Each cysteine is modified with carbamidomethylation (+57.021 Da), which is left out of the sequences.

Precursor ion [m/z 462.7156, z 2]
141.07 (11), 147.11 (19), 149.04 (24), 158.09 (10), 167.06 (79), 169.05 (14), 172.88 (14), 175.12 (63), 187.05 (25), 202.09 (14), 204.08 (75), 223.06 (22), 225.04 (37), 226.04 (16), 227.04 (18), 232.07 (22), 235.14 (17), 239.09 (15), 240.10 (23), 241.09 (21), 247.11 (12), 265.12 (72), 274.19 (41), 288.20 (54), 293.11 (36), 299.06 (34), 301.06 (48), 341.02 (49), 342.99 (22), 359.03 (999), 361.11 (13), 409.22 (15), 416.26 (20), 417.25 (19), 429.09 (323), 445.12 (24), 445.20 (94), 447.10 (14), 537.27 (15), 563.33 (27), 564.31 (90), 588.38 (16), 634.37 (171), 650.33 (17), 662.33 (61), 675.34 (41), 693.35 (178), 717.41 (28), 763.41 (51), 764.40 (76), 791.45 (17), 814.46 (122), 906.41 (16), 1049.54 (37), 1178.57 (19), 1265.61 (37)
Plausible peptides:
* CAEFELR - 99%
Molecular formula: C39H61N11O13S
Precursor error: -0.5 ppm
Share of listed intensity explained: 19%
Bonds covered: 6 of 6
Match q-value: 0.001
From protein: 1-phosphatidylinositol 4,5-bisphosphate phosphodiesterase gamma-2 (PLCG2, P16885)
Position in protein: 624-630
Species: Homo sapiens
Stretches of unproven order: none
Interpreted peaks:
141.07 11 ?
147.11 19 ?
149.04 24 ?
158.09 10 y1-NH3
167.06 79 ?
169.05 14 ?
172.88 14 ?
175.12 63 y1
187.05 25 ?
202.09 14 ?
204.08 75 a2
223.06 22 ?
225.04 37 ?
226.04 16 ?
227.04 18 ?
232.07 22 b2
235.14 17 ?
239.09 15 ?
240.10 23 ?
241.09 21 ?
247.11 12 ?
265.12 72 ?
274.19 41 ?
288.20 54 y2
293.11 36 ?
299.06 34 ?
301.06 48 ?
341.02 49 ?
342.99 22 ?
359.03 999 ?
361.11 13 b3
409.22 15 ?
416.26 20 ?
417.25 19 y3
429.09 323 ?
445.12 24 ?
445.20 94 ?
447.10 14 ?
537.27 15 ?
563.33 27 ?
564.31 90 y4
588.38 16 ?
634.37 171 ?
650.33 17 ?
662.33 61 ?
675.34 41 y5-H2O
693.35 178 y5
717.41 28 ?
763.41 51 ?
764.40 76 y6
791.45 17 ?
814.46 122 ?
906.41 16 ?
1049.54 37 ?
1178.57 19 ?
1265.61 37 ?

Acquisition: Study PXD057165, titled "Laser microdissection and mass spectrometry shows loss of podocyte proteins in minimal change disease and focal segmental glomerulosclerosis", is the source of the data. Taxon: Homo sapiens. Sample conditions: material: kidney glomeruli (laser-microdissected, FFPE biopsy); clinical group: control (time zero kidney transplant). The digest was prepared with trypsin. Spectra were acquired on Q Exactive.